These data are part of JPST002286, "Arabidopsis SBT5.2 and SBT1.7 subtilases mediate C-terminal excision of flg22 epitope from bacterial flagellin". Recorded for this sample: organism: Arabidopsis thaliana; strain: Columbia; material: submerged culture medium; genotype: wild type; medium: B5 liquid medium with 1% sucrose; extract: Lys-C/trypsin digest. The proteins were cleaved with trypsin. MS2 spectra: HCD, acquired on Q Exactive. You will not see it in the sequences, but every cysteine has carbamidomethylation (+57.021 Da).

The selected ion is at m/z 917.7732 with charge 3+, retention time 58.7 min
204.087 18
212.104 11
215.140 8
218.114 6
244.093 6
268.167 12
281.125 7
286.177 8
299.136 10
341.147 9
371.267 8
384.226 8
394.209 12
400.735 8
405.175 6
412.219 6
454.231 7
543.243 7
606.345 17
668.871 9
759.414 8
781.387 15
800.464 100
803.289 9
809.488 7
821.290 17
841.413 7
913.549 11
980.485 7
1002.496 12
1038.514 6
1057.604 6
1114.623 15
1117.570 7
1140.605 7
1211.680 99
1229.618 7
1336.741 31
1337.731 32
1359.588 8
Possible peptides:
  TCN[+0.9840]GQMQPLTGSTYPGGSLPAASIVSR	50%
  TCNGQMQ[+0.9840]PLTGSTYPGGSLPAASIVSR	5%
Ion assignments, taking the likeliest candidate: [(800.464, "y8"), (400.735, "y8^2"), (913.549, "y9"), (1057.604, "y11"), (1114.623, "y12"), (1211.680, "y13"), (606.345, "y13^2"), (821.290, "b7"), (803.289, "b7-H2O"), (212.104, "PGG internal"), (215.140, "LT internal"), (299.136, "PGGS internal"), (412.219, "PGGSL internal")]